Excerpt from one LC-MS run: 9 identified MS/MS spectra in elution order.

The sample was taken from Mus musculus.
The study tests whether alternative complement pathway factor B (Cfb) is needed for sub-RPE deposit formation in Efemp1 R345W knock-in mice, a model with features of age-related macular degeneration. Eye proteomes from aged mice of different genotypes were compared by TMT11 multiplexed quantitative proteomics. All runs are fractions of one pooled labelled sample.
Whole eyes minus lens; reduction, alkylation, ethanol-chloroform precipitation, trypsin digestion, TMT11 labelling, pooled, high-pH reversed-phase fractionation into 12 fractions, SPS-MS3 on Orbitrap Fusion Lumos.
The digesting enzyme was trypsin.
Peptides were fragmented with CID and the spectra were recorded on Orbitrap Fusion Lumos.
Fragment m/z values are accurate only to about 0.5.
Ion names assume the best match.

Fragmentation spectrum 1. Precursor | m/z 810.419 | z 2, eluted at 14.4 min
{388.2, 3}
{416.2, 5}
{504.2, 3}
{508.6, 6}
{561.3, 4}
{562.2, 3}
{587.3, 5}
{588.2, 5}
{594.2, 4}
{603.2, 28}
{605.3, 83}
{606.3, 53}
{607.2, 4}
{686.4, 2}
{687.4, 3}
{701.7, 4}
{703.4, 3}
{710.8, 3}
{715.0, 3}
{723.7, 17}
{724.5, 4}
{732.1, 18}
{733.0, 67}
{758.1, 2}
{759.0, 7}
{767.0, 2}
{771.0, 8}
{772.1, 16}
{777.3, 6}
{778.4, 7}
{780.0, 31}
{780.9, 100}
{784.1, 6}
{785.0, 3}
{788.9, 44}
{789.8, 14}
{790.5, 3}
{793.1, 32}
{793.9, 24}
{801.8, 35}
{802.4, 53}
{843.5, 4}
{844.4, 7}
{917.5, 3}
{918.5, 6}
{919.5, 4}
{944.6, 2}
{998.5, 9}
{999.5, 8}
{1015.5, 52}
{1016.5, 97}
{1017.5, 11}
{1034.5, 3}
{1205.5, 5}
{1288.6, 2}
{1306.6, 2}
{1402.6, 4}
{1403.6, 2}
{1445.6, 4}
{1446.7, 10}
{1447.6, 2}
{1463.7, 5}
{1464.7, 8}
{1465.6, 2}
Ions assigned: 388.2 [a2] | 416.2 [b2] | 504.2 [y5] | 588.2 [y6-NH3] | 603.2 [y12++] | 605.3 [y6] | 687.4 [b5] | 703.4 [y7-NH3] | 723.7 [b13++] | 777.3 [y8] | 801.8 [precursor-H2O++] | 843.5 [b6] | 998.5 [b8-NH3] | 1015.5 [b8] | 1445.6 [b13]
Assignment: (+229.16)-GETGLRGDTGNTGR, probability 0.99
Modifications: a TMT 6/10/11-plex tag on the N-terminus; Molecular formula: C61[13C]4H111N22[15N]O25; Stretches of unproven order: G1-E2, T3-L5, G7-D8, G10-G13

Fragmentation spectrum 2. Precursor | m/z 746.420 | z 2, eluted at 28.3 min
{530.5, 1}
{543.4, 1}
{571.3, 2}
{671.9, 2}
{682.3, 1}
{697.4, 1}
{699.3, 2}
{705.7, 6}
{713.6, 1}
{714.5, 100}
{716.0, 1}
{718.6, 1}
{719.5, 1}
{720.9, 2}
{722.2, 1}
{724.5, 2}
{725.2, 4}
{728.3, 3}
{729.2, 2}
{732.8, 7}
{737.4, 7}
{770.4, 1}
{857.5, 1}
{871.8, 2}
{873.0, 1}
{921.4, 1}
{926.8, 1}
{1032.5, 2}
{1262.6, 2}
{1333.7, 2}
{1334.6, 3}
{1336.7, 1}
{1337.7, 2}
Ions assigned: 699.3 [b5] | 737.4 [precursor-H2O++] | 770.4 [b6]
Assignment: (+229.16)-ANGVQAQM(+15.99)AK(+229.16), probability 0.90
Modifications: a TMT 6/10/11-plex tag on the N-terminus, oxidation on M8 and a TMT 6/10/11-plex tag on K10; Molecular formula: C57[13C]8H112N16[15N]2O19S; Stretches of unproven order: A1-Q5, Q7-K10

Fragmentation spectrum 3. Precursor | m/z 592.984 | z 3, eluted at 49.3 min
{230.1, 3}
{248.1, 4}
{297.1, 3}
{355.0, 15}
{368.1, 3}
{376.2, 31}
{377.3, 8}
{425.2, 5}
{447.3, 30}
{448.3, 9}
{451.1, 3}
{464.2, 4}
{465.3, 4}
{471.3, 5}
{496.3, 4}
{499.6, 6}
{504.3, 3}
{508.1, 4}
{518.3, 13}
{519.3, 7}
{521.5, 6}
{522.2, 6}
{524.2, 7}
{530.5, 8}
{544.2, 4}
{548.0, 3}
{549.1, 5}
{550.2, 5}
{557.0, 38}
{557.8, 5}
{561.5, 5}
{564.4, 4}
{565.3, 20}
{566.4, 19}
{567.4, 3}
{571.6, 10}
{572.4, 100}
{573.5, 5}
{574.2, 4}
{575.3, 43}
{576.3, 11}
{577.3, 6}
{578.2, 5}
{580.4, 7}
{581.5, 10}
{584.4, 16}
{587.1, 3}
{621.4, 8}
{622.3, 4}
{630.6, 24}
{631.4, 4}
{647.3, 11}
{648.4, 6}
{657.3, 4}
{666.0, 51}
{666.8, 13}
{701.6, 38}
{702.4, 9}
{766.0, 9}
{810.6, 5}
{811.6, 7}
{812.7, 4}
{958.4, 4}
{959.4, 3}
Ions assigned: 376.2 [y1] | 377.3 [y1 M+1] | 447.3 [y2] | 448.3 [y2 M+1] | 518.3 [y3] | 530.5 [b9++ or y9-NH3++] | 557.0 [b10-H2O++] | 621.4 [b11-H2O++] | 630.6 [b11++] | 647.3 [y4] | 648.4 [y4 M+1] | 666.0 [b12++] | 666.8 [y12-NH3++ or y12-H2O++] | 701.6 [b13++] | 958.4 [b8]
Assignment: (+229.16)-TPGDTEGATAEAAK(+229.16), probability 0.90
Modifications: a TMT 6/10/11-plex tag on the N-terminus and a TMT 6/10/11-plex tag on K14; Molecular formula: C69[13C]8H127N17[15N]2O28; Stretches of unproven order: T1-A8, T9-A10

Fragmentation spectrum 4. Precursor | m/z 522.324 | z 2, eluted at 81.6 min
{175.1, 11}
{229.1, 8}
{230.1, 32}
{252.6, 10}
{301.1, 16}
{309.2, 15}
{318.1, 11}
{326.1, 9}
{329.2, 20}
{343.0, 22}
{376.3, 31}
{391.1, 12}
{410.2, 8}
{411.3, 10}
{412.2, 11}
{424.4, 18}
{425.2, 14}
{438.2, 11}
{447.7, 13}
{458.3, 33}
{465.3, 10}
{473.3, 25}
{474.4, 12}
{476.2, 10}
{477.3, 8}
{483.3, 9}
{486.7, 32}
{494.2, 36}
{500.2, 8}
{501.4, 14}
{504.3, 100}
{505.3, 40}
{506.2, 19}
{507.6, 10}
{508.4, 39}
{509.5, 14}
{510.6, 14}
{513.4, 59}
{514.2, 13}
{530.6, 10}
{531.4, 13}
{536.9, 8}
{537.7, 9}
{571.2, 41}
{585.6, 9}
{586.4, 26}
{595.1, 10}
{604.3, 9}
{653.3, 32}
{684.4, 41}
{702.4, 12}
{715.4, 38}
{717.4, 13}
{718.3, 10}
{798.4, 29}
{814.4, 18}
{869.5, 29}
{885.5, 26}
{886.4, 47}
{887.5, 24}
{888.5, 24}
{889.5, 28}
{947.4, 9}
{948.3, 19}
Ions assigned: 175.1 [y1] | 229.1 [y2-NH3] | 301.1 [a1] | 329.2 [b1] | 458.3 [b2] | 473.3 [y4] | 513.4 [precursor-H2O++] | 571.2 [b3] | 586.4 [y5] | 684.4 [b4] | 715.4 [y6] | 798.4 [b5] | 869.5 [b6]
Assignment: (+229.16)-VEIINAR, probability 0.98
Modifications: a TMT 6/10/11-plex tag on the N-terminus; Molecular formula: C43[13C]4H83N12[15N]O13; Stretches of unproven order: none

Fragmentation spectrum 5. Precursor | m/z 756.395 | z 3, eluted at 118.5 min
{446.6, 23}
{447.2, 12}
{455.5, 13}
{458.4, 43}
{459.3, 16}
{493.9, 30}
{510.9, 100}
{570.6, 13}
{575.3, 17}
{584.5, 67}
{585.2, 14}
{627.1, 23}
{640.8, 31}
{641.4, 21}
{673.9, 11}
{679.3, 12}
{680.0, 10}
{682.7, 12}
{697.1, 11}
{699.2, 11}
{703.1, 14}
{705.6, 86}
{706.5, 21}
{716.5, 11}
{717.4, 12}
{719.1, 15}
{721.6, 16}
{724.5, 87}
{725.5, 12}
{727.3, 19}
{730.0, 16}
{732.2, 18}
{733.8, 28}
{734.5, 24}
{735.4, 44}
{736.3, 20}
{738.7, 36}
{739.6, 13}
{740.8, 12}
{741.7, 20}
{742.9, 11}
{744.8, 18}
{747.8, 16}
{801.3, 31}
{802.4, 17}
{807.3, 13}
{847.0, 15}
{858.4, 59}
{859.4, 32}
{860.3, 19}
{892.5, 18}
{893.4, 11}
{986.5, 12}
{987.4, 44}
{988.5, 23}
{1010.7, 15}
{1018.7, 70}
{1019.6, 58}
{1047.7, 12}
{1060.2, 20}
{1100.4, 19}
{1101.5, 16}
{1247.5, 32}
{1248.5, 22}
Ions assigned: 510.9 [b7++] | 575.3 [y6] | 584.5 [b8++] | 640.8 [b9++] | 705.6 [b10++] | 801.3 [y8] | 802.4 [y8 M+1] | 847.0 [b13++] | 858.4 [y9] | 859.4 [y9 M+1] | 892.5 [b6] | 893.4 [b6 M+1] | 987.4 [y10] | 988.5 [y10 M+1] | 1100.4 [y11] | 1101.5 [y11 M+1] | 1247.5 [y12] | 1248.5 [y12 M+1]
Assignment: (+229.16)-GILNQHQFLEGPEGTGNAR, probability 0.90
Modifications: a TMT 6/10/11-plex tag on the N-terminus; Molecular formula: C95[13C]4H156N29[15N]O31; Stretches of unproven order: G1-H6, P12-E13, G14-R19

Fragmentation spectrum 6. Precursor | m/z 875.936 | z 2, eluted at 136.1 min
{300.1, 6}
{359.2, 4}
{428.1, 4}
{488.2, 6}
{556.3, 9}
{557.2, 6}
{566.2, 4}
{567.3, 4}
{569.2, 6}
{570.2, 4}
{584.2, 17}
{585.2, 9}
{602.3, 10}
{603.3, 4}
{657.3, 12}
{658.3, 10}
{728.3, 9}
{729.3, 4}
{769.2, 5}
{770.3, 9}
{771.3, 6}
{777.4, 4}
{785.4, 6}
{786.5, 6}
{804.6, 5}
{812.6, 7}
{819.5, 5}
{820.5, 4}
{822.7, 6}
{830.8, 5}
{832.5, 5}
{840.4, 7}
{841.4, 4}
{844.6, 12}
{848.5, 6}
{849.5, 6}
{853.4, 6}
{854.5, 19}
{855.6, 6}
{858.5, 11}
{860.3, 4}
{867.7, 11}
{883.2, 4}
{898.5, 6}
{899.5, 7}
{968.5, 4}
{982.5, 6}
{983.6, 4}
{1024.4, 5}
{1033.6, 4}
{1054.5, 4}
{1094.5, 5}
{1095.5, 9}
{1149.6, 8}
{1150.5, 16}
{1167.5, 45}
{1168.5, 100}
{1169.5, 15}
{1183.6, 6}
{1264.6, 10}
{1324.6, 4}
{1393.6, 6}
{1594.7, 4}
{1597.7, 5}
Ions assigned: 359.2 [b1] | 488.2 [b2] | 569.2 [y4] | 584.2 [b3-H2O] | 602.3 [b3] | 603.3 [b3 M+1] | 769.2 [y6] | 770.3 [b5] | 771.3 [b5 M+1] | 982.5 [b7] | 983.6 [b7 M+1] | 1149.6 [y10]
Assignment: (+229.16)-EENPAVLAESC(+57.02)FR, probability 0.90
Modifications: a TMT 6/10/11-plex tag on the N-terminus and carbamidomethylation on C11; Molecular formula: C72[13C]4H120N19[15N]O25S; Stretches of unproven order: P4-A5, V6-L7, A8-E9, S10-R13

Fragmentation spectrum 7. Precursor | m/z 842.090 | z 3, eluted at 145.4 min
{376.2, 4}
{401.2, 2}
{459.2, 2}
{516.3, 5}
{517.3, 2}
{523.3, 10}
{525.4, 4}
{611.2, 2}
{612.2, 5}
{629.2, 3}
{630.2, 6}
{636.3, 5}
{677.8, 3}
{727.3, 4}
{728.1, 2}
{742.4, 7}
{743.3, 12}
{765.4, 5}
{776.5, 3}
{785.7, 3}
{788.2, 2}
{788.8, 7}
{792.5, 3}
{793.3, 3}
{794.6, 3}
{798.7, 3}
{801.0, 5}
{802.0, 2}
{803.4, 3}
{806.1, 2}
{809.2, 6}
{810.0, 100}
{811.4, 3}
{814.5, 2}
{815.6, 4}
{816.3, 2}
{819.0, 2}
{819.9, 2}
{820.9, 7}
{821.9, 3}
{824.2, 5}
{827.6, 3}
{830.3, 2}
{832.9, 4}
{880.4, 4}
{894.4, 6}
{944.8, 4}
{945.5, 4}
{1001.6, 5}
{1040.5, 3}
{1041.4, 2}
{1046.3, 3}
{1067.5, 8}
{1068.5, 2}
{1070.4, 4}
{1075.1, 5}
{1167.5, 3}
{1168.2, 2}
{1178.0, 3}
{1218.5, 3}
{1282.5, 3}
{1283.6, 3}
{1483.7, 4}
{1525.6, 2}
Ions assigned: 376.2 [y1] | 523.3 [y2] | 636.3 [y3] | 742.4 [b13++] | 765.4 [y4] | 880.4 [b15++] | 894.4 [y5] | 1067.5 [b9] | 1068.5 [b9 M+1] | 1283.6 [b11] | 1483.7 [b13]
Assignment: (+229.16)-DSGPPPSTVSEAEFEEIM(+15.99)K(+229.16), probability 0.90
Modifications: a TMT 6/10/11-plex tag on the N-terminus, oxidation on M18 and a TMT 6/10/11-plex tag on K19; Molecular formula: C104[13C]8H176N22[15N]2O39S; Stretches of unproven order: D1-V9, S10-E11, A12-E13

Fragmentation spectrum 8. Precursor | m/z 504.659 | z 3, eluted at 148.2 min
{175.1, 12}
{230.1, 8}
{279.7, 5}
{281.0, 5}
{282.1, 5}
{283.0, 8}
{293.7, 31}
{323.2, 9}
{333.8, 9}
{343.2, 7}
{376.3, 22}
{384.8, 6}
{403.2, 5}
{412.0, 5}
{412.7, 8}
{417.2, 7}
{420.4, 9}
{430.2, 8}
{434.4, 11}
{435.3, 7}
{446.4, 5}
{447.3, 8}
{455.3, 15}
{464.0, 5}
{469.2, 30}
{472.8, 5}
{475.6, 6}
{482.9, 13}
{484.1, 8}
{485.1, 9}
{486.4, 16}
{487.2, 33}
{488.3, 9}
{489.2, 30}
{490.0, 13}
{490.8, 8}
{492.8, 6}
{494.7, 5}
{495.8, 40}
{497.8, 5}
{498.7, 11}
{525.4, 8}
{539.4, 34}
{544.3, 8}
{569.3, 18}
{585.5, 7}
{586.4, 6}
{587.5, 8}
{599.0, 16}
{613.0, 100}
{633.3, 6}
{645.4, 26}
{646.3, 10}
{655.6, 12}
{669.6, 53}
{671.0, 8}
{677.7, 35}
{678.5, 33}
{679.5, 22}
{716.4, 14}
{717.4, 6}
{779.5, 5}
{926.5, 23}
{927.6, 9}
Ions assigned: 175.1 [y1] | 293.7 [b3++] | 323.2 [y5++] | 343.2 [b1] | 417.2 [y3-H2O] | 430.2 [b2] | 434.4 [b6++] | 464.0 [y8++] | 482.9 [b7++] | 498.7 [precursor-H2O+++] | 539.4 [b8++] | 569.3 [b3-NH3] | 585.5 [y10++] | 613.0 [b9++] | 645.4 [y5] | 646.3 [y5 M+1] | 669.6 [b10++] | 716.4 [y6] | 717.4 [y6 M+1] | 926.5 [y8] | 927.6 [y8 M+1]
Assignment: (+229.16)-ISRPIAPIFIR, probability 0.99
Modifications: a TMT 6/10/11-plex tag on the N-terminus; Molecular formula: C69[13C]4H123N18[15N]O15; Stretches of unproven order: P4-I5

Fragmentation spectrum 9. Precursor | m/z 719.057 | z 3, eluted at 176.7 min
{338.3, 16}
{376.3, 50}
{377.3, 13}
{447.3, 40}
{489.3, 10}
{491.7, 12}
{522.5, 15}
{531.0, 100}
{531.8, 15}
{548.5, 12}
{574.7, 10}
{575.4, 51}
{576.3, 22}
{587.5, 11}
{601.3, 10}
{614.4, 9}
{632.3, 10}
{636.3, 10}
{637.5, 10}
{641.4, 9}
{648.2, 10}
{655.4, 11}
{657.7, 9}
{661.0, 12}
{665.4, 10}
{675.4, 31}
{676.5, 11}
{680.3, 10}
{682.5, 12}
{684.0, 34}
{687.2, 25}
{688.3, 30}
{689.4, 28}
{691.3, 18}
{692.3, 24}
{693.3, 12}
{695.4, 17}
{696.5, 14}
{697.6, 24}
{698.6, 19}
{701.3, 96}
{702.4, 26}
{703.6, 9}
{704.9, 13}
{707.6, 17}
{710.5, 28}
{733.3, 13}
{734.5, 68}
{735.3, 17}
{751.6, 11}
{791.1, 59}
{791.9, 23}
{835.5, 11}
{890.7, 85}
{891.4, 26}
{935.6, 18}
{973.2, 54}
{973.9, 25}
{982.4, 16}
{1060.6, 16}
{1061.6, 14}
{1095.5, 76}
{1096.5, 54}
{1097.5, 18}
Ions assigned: 376.3 [y1] | 377.3 [y1 M+1] | 447.3 [y2] | 531.0 [y7++] | 548.5 [b7++] | 575.4 [y3] | 576.3 [y3 M+1] | 587.5 [y8++] | 641.4 [b3] | 661.0 [b9++] | 688.3 [y4] | 734.5 [b10++] | 791.1 [b11++] | 835.5 [y5] | 890.7 [b13++] | 982.4 [b6] | 1060.6 [y7] | 1095.5 [b7] | 1096.5 [b7 M+1]
Assignment: (+229.16)-YTM(+15.99)DPELPQFIQAK(+229.16), probability 0.99
Modifications: a TMT 6/10/11-plex tag on the N-terminus, oxidation on M3 and a TMT 6/10/11-plex tag on K14; Molecular formula: C93[13C]8H157N19[15N]2O28S; Stretches of unproven order: Y1-M3, D4-E6, P8-Q9